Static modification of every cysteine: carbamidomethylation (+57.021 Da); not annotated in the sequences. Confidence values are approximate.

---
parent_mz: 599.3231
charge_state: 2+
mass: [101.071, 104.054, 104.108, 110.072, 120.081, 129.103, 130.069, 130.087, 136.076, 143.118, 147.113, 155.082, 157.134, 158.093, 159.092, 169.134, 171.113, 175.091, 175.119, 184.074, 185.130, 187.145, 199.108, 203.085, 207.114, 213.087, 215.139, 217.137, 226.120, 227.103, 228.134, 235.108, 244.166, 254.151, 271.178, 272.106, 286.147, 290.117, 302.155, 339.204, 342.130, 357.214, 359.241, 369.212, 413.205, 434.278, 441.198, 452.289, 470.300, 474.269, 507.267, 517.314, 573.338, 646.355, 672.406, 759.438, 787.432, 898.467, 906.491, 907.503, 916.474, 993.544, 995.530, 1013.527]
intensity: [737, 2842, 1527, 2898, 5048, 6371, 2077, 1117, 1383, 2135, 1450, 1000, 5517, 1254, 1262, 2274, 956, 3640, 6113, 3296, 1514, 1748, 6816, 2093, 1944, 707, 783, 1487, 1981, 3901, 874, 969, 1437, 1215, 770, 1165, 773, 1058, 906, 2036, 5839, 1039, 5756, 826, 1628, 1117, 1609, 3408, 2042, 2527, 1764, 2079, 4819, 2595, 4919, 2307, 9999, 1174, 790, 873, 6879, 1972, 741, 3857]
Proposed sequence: ALPEDVVDALR 90%
Modifications: none
Molecular formula: C52H88N14O18
Precursor mass error: -7.1 ppm
Intensity explained: 41%
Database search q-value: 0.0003
Observed mass: 1196.632 Da
Order not fixed by the main ion series: A1-L2, A9-L10
Peaks accounted for: {"157.134": "a2", "158.093": "y1-17", "175.119": "y1", "185.130": "b2", "271.178": "y2-17", "342.130": "internal PED", "359.241": "y3", "441.198": "internal PEDV", "474.269": "y4", "507.267": "y9^2+", "573.338": "y5", "672.406": "y6", "787.432": "y7", "898.467": "y8-18", "916.474": "y8", "1013.527": "y9"}

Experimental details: The sample comes from Neurospora crassa. Sample conditions: strain: FGSC 2489; genotype: wild type; medium: Vogel's salts, pre-grown on 2% sucrose; treatment: D-xylose; dose: 2 mM; time: 2 minute. Proteins were proteolysed with trypsin. Tandem mass spectra were obtained on Q Exactive.